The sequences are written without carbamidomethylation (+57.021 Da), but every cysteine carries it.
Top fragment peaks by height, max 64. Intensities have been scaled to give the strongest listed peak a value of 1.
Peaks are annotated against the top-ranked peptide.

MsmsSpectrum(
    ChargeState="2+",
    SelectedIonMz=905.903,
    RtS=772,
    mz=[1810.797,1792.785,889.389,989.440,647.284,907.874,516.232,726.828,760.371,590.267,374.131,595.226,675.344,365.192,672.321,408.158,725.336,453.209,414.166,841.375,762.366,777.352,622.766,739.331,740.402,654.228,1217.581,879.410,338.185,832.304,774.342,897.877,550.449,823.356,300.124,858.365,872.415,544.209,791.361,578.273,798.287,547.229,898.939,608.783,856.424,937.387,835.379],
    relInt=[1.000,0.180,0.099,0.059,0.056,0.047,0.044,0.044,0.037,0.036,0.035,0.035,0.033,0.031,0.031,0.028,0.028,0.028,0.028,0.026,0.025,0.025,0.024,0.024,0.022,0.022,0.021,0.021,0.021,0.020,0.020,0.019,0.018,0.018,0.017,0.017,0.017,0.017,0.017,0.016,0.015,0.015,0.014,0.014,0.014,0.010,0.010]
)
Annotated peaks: {"338.185": "y(2)", "453.209": "y(3)", "590.267": "y(4)", "647.284": "y(5)", "760.371": "y(6)", "989.440": "y(8)", "608.783": "y(10)^2+", "841.375": "y(14)^2+", "595.226": "b(5)", "937.387": "b(8)", "300.124": "b(3)-18", "414.166": "b(4)-18", "1810.797": "precursor"}
Best hit: ETSNYNIDNLGHDYR - 99%
Mods: none | Bonds covered: 9 of 14 | Taxon: Saccharomyces cerevisiae | Precursor neutral mass: 1809.791 Da | Residues the ladder does not order: T2-Y5, N6-I7, Y14-R15

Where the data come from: Derived from Saccharomyces cerevisiae. Sample conditions: strain: BY4741; material: isolated vacuoles; genotype: wild type; time: stationary phase. For digestion, trypsin was used. MS/MS acquired on timsTOF Pro.